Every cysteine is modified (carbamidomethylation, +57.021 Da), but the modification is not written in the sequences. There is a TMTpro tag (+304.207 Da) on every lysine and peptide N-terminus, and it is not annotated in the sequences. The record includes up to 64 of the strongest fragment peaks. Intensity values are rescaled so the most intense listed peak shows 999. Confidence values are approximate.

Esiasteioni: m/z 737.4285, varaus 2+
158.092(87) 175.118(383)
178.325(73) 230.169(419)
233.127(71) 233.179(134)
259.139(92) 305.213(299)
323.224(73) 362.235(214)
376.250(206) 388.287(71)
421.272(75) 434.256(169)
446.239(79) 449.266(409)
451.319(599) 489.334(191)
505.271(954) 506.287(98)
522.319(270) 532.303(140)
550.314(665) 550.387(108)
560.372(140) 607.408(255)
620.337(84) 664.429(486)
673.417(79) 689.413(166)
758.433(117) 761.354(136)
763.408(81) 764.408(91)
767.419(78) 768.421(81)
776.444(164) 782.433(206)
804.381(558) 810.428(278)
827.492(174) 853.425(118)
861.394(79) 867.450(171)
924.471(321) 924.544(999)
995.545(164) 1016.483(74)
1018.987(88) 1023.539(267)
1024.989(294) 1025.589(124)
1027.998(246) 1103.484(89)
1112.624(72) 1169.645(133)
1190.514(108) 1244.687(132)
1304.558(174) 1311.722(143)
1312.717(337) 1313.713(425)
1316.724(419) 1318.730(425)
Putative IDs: {"GSTPYGGVK": "99%"}
Elemental formula: C54[13C]14H110N12[15N]4O19
Monoisotopic mass: 1472.8484 Da
Cleavages seen: 8 of 8
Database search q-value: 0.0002
Taxon: Homo sapiens
Precursor neutral mass: 1472.842 Da
Order not shown by the fragments: none
Marked peaks:
305.213 → intact tag
362.235 → b1
421.272 → a2
449.266 → b2
451.319 → y1
522.319 → a3
532.303 → b3-H2O
550.314 → b3
550.387 → y2
607.408 → y3
664.429 → y4
782.433 → a5
810.428 → b5
827.492 → y5
867.450 → b6
924.471 → b7
924.544 → y6
995.545 → a8
1023.539 → b8
1025.589 → y7
1112.624 → y8
Likely interfering peptide: AIAESLNSCRPSDASATR (3+), giving y1 175.118, b2 489.334, y5 505.271, b3 560.372, b4 689.413, b5 776.444, y8 804.381

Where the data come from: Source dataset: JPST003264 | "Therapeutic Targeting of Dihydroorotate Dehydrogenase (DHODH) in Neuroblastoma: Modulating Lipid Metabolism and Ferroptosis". This sample is of Homo sapiens origin. Sample conditions: strain: SK-N-BE(2)C; material: cells; medium: DMEM with 10% fetal bovine serum; mixed conditions: Regorafenib vs DMSO vehicle, DHODH shRNA knockdown vs LacZ control; fraction: fraction 7. The protein sample was treated with trypsin for digestion. Instrument = Orbitrap Fusion Lumos; fragmentation = HCD.